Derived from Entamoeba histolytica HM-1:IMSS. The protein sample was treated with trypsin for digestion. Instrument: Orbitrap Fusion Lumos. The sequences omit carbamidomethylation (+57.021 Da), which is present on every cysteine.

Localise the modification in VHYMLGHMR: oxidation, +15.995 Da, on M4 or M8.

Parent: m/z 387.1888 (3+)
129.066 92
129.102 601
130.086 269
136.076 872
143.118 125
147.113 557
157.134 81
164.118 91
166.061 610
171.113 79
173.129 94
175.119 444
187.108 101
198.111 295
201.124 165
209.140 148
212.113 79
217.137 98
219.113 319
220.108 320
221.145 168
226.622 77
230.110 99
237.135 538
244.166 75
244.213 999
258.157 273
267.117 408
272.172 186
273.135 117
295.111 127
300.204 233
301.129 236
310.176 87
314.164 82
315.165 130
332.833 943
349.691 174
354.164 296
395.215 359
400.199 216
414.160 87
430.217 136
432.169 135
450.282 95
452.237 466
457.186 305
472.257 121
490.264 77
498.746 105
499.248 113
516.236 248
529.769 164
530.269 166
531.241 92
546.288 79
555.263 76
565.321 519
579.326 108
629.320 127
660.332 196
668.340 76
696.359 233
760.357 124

The site turns out to be M8: VHYMLGHM[+15.9949]R. Agreement with y5++ at 315.165, y4 at 516.236 and y5 at 629.320 is found for M8 but not for M4.

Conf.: very high, 99%
Assignments: 136.076 (immonium Y), 175.119 (y1), 198.111 (y3-CH4SO++), 209.140 (a2), 230.110 (y3++), 237.135 (b2), 258.157 (y2-CH4SO), 315.165 (y5++), 354.164 (y8+++), 395.215 (y3-CH4SO), 400.199 (b3), 432.169 (int. HYM), 452.237 (y4-CH4SO), 516.236 (y4), 531.241 (b4), 565.321 (y5-CH4SO), 629.320 (y5), 696.359 (y6-CH4SO), 760.357 (y6)